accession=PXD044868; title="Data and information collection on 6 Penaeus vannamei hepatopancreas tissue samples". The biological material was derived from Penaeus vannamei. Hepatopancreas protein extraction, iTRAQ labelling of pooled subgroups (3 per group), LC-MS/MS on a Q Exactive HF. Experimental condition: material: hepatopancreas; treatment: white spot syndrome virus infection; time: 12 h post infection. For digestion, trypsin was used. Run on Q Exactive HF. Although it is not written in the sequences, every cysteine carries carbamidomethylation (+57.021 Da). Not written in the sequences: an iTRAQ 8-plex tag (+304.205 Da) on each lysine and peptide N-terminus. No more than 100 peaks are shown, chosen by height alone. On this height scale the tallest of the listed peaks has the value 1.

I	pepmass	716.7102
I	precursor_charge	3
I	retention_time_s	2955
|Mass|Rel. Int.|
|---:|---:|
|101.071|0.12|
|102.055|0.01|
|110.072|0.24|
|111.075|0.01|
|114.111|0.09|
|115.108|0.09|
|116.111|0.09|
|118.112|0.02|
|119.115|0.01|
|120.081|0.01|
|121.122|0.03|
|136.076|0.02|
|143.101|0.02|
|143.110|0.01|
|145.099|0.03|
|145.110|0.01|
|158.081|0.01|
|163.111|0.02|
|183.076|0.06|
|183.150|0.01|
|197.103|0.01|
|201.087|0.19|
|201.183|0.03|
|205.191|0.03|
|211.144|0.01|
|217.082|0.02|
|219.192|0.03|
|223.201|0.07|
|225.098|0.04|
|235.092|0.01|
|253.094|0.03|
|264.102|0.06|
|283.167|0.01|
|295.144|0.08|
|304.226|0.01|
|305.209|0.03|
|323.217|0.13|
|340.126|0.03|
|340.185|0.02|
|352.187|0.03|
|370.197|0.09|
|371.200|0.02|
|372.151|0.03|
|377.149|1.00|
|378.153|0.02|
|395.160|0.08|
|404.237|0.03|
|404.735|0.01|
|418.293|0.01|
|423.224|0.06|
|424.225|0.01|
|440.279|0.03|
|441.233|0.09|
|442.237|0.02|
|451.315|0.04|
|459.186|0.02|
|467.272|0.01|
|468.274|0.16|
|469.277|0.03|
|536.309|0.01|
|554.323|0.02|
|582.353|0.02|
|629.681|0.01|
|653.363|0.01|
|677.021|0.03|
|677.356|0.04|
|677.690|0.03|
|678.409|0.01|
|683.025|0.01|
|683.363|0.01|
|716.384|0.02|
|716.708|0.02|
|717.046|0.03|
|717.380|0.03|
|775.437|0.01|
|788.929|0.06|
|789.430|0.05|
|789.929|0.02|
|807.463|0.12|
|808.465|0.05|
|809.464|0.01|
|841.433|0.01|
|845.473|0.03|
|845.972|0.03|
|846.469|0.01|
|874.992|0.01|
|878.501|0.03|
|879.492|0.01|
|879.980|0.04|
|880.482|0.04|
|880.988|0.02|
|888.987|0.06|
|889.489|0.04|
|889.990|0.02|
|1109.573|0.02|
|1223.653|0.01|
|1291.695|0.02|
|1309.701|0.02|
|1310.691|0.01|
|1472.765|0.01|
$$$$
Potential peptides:
  YPLELIEREEISHDT (near certain)
Elemental formula: C88[13C]7H150N23[15N]O32
Theoretical neutral mass: 2147.1053 Da
Precursor mass error: +1.6 ppm
Matched intensity: 36%
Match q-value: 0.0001
From protein: NADH-cytochrome b5 reductase (C7M84_007951, A0A3R7M6V6)
Organism: Penaeus vannamei
Neutral mass: 2147.109 Da
Fragment ions:
y1-18	102.055
H immonium	110.072
H immonium 13C	111.075
reporter	114.111
reporter	115.108
reporter	116.111
reporter	118.112
reporter	119.115
reporter	121.122
Y immonium	136.076
y2-18	217.082
y2	235.092
int SHD	340.126
int PLE	340.185
y3	372.151
a1	440.279
y4	459.186
b1	468.274
b1 13C	469.277
b3	678.409
precursor^3	716.708
precursor^3 13C	717.046
precursor^3 13C2	717.380
b10^2	788.929
b10^2 13C	789.430
b10^2 13C2	789.929
b4	807.463
b4 13C	808.465
b4 13C2	809.464
b11^2	845.473
b11^2 13C	845.972
b11^2 13C2	846.469
b12-18^2	879.980
b12-18^2 13C	880.482
b12-18^2 13C2	880.988
b12^2	888.987
b12^2 13C	889.489
b12^2 13C2	889.990